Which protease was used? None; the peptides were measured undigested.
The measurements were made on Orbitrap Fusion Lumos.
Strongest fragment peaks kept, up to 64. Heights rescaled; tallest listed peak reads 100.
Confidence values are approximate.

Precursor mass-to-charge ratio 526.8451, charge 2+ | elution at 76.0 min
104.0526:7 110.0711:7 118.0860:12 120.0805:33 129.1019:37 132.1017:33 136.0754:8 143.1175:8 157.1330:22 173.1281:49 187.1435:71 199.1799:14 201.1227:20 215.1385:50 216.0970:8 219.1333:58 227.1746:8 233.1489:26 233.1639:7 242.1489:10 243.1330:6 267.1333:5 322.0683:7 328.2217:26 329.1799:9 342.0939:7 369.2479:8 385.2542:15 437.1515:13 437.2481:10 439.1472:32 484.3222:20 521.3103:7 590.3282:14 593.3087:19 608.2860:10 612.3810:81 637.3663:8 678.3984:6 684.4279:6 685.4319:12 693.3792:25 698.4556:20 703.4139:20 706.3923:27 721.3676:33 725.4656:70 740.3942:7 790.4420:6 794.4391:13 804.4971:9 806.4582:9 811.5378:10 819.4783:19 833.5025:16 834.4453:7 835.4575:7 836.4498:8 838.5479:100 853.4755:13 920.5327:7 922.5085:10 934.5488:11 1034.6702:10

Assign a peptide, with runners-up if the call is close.
TLLIQVPRI
Confidence: confident

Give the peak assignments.
132.1017 = y(1), 187.1435 = a(2), 215.1385 = b(2), 328.2217 = b(3), 385.2542 = y(3), 484.3222 = y(4), 612.3810 = y(5), 725.4656 = y(6), 838.5479 = y(7)

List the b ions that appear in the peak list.
b2 and b3.

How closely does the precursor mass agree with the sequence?
The calculated value is m/z 526.8450, and the resulting error is +0.3 ppm.